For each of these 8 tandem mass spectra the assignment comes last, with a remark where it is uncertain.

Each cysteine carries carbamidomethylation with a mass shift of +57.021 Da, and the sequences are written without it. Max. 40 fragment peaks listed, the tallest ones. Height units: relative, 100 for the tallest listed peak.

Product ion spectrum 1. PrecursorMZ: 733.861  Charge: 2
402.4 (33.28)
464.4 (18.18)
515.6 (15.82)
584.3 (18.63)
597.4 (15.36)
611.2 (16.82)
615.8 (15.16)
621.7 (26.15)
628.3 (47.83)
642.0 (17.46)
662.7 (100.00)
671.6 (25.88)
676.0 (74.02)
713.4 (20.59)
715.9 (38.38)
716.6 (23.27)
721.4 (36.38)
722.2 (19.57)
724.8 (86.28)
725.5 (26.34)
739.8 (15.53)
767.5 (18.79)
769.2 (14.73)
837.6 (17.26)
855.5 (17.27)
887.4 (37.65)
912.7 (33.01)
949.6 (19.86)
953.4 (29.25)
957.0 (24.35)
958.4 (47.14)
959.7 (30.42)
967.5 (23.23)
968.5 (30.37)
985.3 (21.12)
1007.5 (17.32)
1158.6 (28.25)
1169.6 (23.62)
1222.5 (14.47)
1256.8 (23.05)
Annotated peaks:
y4	402.4
y7	769.2
y9	985.3
y11	1169.6
y12	1256.8
b6	597.4
y6-H3PO4	584.3
y7-H3PO4	671.6
y9-H3PO4	887.4
y10-H3PO4	958.4
y12-H3PO4	1158.6
b5-H2O	464.4
b8-H2O	767.5
b10-H3PO4	967.5
b13-H3PO4	1222.5
p-H2O 2+	724.8
Top hit: LPSLADTSLS[Phospho]PSAK (90%) / LPSLADTS[Phospho]LSPSAK (5%)
Same sequence; the site is what is uncertain.
Modifications: phosphorylation on S10 | Formula: C60H104N15O25P | Measured neutral mass: 1465.707 Da

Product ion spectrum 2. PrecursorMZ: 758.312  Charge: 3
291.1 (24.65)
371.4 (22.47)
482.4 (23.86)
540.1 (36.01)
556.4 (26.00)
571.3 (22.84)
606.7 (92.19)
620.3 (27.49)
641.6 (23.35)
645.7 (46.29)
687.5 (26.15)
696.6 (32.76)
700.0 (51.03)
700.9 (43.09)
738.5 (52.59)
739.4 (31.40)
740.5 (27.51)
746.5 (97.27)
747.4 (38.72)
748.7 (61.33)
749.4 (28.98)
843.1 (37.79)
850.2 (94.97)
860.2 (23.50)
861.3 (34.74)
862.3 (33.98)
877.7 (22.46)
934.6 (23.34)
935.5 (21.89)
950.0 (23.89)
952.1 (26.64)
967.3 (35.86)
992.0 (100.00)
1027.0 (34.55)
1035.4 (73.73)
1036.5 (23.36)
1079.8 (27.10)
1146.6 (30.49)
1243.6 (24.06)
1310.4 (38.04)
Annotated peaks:
y3	291.1
y6	620.3
y8	850.2
y9 2+	482.4
y10 2+	540.1
b4	571.3
b8	967.3
b11	1310.4
b15 2+	877.7
b17 2+	992.0
b18 2+	1035.4
b11-H3PO4 2+	606.7
Top hit: WQQQGS[Phospho]GDIDDLDDTDLSGK (90%)
Modifications: phosphorylation on S6 | Formula: C90H138N25O42P | Measured neutral mass: 2271.914 Da

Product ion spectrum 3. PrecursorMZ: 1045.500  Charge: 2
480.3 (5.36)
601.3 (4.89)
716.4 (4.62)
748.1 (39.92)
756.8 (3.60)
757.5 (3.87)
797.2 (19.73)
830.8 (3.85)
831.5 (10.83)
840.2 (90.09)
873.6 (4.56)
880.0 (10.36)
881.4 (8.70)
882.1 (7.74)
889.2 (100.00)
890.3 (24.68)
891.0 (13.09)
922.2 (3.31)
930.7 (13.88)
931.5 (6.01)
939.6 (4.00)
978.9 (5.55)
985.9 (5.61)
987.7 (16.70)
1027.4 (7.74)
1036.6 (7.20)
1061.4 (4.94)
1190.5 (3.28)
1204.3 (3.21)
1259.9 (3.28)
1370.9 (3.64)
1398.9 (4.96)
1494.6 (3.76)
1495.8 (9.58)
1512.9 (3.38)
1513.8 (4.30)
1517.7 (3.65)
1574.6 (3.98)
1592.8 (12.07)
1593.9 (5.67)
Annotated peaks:
y5	601.3
y6	716.4
y7	831.5
y9	1061.4
y13	1495.8
y14	1592.8
y14 2+	797.2
y16 2+	889.2
y17 2+	939.6
y14-H3PO4 2+	748.1
y16-H3PO4 2+	840.2
y16-H2O 2+	880.0
y17-H2O 2+	930.7
b5-H2O	480.3
p-H2O 2+	1036.6
y14 13C	1593.9
Top hit: VLTPSPPGS[Phospho]IDDDDVLELK (90%) / VLTPS[Phospho]PPGSIDDDDVLELK (5%)
Same sequence; the site is what is uncertain.
Modifications: phosphorylation on S9 | Formula: C88H145N20O36P | Measured neutral mass: 2088.985 Da

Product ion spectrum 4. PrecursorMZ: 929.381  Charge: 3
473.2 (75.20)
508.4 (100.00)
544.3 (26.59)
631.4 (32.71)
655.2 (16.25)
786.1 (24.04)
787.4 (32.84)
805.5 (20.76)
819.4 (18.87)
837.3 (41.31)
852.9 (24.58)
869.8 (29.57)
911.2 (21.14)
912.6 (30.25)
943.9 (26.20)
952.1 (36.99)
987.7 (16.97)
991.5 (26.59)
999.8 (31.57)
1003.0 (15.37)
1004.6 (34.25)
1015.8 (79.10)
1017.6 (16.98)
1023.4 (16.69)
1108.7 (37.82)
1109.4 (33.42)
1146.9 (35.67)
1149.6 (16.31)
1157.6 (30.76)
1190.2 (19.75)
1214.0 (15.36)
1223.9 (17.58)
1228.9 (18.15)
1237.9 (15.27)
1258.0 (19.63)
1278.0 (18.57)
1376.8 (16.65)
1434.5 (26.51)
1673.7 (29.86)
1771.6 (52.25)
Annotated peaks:
y5	473.2
y6	544.3
y8	805.5
y10 2+	508.4
y18 2+	952.1
b15	1771.6
b17 2+	991.5
b20 2+	1157.6
b23 2+	1278.0
b15-H3PO4	1673.7
b20-H3PO4 2+	1108.7
b23-H3PO4 2+	1228.9
b24-H3PO4 2+	1258.0
b18-H3PO4 2+ or y19-H2O 2+	999.8
Top hit: [Acetyl]-SS[Phospho]EDDDLNSEDLDDVPLNFAPSGGR (45%) / [Acetyl]-S[Phospho]SEDDDLNSEDLDDVPLNFAPSGGR (40%) / [Acetyl]-SSEDDDLNS[Phospho]EDLDDVPLNFAPSGGR (5%)
Same sequence; the site is what is uncertain.
Measured neutral mass: 2785.121 Da

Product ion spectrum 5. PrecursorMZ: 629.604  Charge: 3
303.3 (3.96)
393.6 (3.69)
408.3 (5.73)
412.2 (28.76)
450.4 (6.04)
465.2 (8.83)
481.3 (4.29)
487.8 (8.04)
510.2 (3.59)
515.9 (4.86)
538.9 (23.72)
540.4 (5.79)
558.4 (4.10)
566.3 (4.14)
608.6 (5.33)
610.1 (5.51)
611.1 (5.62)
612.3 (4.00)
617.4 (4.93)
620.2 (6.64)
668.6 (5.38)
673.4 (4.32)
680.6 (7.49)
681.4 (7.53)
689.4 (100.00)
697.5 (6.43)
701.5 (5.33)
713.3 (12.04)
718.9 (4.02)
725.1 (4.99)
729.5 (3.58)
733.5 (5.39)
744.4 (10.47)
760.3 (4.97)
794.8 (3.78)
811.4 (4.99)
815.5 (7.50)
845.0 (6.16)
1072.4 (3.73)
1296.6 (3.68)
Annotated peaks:
y2	303.3
y3	450.4
y5	744.4
y6	815.5
y6 2+	408.3
y7 2+	465.2
y8 2+	538.9
y11 2+	689.4
y12 2+	725.1
b5	510.2
b8	811.4
b10	1072.4
b5-H3PO4	412.2
b7-H3PO4	566.3
b8-H3PO4	713.3
b10-H3PO4 2+	487.8
Top hit: VAS[Phospho]TAPGFFNAM[Oxidation]FM[Oxidation]QR (85%) / VAST[Phospho]APGFFNAM[Oxidation]FM[Oxidation]QR (15%)
Same sequence; the site is what is uncertain.
Modifications: phosphorylation on S3, oxidation on M12 and oxidation on M14 | Formula: C80H120N21O26PS2 | Measured neutral mass: 1885.790 Da

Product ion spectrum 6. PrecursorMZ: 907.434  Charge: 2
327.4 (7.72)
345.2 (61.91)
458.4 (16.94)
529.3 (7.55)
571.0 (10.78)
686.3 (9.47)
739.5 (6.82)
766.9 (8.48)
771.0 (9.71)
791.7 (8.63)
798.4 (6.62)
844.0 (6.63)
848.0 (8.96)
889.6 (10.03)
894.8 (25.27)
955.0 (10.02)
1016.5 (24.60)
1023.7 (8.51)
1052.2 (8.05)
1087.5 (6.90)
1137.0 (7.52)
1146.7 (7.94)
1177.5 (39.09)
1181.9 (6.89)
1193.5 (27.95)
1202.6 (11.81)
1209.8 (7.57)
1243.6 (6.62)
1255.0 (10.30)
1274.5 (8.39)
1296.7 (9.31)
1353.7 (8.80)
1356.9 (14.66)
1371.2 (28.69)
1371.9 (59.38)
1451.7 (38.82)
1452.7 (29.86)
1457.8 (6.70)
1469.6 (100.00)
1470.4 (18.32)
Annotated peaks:
y3	345.2
y4	458.4
y6	686.3
y9	1016.5
y11	1296.7
b7	798.4
b11	1243.6
b13	1469.6
b13-H3PO4	1371.9
b13-H2O	1451.7
b13 13C	1470.4
Top hit: VAAFES[Phospho]LNTDDLIPTK (90%)
Modifications: phosphorylation on S6 | Formula: C77H125N18O30P | Measured neutral mass: 1812.853 Da

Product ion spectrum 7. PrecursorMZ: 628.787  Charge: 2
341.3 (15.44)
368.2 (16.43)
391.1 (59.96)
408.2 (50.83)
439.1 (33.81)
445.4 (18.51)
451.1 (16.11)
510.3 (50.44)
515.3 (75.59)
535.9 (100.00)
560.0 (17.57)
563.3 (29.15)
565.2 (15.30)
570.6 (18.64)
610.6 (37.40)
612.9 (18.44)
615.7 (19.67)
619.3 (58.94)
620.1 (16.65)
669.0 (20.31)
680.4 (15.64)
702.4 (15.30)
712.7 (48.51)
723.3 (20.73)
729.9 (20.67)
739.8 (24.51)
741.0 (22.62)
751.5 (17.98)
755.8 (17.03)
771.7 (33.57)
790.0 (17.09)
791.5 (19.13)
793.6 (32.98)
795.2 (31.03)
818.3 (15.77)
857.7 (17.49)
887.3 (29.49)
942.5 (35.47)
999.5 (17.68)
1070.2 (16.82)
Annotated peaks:
y3	439.1
y4	510.3
y6	680.4
y7	795.2
y8	942.5
y9	999.5
y10	1070.2
y10 2+	535.9
b9	818.3
y3-H3PO4	341.3
b10-H3PO4	887.3
p-H2O 2+	619.3
Top hit: SVAGFDGIAS[Phospho]PR (99%)
Modifications: phosphorylation on S10 | Formula: C51H82N15O20P | Measured neutral mass: 1255.559 Da

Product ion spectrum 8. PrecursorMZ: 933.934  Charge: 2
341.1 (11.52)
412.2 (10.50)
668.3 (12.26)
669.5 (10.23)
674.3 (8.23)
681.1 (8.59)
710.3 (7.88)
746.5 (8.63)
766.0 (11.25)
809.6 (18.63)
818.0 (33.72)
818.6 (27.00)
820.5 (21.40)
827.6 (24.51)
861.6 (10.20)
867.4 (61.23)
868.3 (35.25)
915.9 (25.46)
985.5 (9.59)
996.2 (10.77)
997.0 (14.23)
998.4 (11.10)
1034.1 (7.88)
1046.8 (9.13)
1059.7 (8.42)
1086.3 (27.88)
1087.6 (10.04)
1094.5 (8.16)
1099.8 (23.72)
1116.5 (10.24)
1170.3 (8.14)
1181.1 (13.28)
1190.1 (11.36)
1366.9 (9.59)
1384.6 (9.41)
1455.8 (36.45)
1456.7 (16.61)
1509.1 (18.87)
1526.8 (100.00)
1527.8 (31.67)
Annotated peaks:
y3	341.1
y4	412.2
b6	681.1
b9	996.2
b11	1170.3
b13	1384.6
b14	1455.8
b15	1526.8
b10-H3PO4	985.5
b17-H3PO4 2+	827.6
b17-H2O 2+	867.4
b15 13C	1527.8
Top hit: RSS[Phospho]AAQTDVSSTLAAPQP (40%) / RS[Phospho]SAAQTDVSSTLAAPQP (35%) / RSSAAQT[Phospho]DVSSTLAAPQP (15%)
Same sequence; the site is what is uncertain.
Measured neutral mass: 1865.853 Da

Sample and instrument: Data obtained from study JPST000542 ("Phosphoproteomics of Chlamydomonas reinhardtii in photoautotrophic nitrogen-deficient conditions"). Protein cleavage by trypsin. Instrument used: LTQ Orbitrap. Low-resolution MS/MS; allow 0.5 m/z on fragment masses.